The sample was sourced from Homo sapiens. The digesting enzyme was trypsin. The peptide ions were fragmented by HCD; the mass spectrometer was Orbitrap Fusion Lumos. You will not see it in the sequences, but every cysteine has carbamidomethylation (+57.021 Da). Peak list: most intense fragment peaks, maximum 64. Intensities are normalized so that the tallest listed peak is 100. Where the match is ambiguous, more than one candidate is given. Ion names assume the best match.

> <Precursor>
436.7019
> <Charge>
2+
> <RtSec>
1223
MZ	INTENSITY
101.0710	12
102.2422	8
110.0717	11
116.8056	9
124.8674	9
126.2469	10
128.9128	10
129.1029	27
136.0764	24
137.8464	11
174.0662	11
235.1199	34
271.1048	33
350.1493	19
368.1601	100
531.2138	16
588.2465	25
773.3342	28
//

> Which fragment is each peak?
101.07 -> imm Q; 110.07 -> imm H; 129.10 -> a2; 136.08 -> imm Y; 235.12 -> int(PH); 271.10 -> y2; 350.15 -> y3-H2O; 368.16 -> y3; 531.21 -> y4; 588.25 -> y5; 773.33 -> y7

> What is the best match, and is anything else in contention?
  VGQGYPHD (prob. 0.99)

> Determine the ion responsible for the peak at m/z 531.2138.
The signal at m/z 531.2138 is annotated y4: the last 4 residues (YPHD), charge 1+.